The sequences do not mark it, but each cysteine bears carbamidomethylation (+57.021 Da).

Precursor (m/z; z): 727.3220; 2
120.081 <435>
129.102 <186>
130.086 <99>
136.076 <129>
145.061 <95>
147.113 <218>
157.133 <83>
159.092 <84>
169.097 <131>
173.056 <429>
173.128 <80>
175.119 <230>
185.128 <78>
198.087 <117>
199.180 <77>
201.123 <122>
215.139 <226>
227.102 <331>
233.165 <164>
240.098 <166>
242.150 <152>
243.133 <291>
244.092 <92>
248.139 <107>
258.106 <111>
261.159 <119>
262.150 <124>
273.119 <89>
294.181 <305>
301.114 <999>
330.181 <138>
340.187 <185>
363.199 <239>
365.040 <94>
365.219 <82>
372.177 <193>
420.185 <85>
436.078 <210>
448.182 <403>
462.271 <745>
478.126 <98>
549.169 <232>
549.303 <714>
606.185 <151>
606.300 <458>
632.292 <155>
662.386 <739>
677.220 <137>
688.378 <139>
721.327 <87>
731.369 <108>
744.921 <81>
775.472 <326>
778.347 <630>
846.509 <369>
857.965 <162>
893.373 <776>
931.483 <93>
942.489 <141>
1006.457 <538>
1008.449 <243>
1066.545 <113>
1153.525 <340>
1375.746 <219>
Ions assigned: 120.08 imm F | 145.06 a1 | 159.09 imm W | 173.06 b1 | 175.12 y1 | 233.17 FL-CO internal | 261.16 FL internal | 262.15 y2 | 273.12 a2 | 301.11 b2 | 363.20 y3 | 420.19 a3 | 448.18 b3 | 606.30 y5 | 632.29 y11-H2O^2 | 721.33 y6 | 778.35 y7 | 893.37 y8 | 1006.46 y9 | 1153.53 y10
Interpretation: [Carbamyl]-EQFLDGDGWTSR
Chance of being right: 0.90
Modified residues: carbamylation on the N-terminus
Molecular formula: C62H88N18O23
Precursor error: +1.7 ppm
Matched intensity: 42%
Backbone bonds with an ion: 10 of 11
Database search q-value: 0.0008
Protein match: Calreticulin (CALR, P27797)
Position in protein: 25-36
Taxon: Homo sapiens
Measured neutral mass: 1452.629 Da
Residues the ladder does not order: G8-W9

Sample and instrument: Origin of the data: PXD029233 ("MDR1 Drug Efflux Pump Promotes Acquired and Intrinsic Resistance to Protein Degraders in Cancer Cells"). Taxonomy: Homo sapiens. Experimental condition: strain: SUM159; material: cancer cells; resistance: MZ1-resistant; extract: total proteome. The enzyme used for digestion was trypsin. Fragment ions were generated by HCD.